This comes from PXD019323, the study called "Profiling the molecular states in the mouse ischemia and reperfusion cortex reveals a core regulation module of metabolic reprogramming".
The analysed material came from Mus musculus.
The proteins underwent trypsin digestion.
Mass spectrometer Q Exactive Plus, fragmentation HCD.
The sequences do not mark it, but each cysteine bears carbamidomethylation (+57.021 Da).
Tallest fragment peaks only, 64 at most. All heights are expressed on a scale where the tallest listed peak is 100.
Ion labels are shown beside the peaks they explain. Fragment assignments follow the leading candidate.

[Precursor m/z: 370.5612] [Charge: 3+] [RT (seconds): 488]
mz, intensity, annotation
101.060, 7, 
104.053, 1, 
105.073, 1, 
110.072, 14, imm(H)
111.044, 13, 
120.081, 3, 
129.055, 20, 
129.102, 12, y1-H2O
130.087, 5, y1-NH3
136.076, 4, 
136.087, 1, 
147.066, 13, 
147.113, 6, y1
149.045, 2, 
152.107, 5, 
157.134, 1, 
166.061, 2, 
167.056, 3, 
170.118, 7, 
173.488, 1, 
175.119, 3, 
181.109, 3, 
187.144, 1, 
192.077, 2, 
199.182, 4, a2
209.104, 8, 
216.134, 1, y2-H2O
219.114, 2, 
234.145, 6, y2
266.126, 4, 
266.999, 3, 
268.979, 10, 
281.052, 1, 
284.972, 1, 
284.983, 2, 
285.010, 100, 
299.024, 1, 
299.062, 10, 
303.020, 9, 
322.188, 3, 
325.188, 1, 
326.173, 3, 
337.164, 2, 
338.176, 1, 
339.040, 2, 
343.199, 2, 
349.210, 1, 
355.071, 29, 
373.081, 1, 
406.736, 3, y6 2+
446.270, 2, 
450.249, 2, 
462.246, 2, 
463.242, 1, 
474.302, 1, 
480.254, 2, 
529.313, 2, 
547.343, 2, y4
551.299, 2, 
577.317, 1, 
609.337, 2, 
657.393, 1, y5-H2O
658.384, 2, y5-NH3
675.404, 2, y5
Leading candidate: LLAHQK[hydroxyisobutyryl]VSK, 0.40
Precursor neutral mass: 1108.662 Da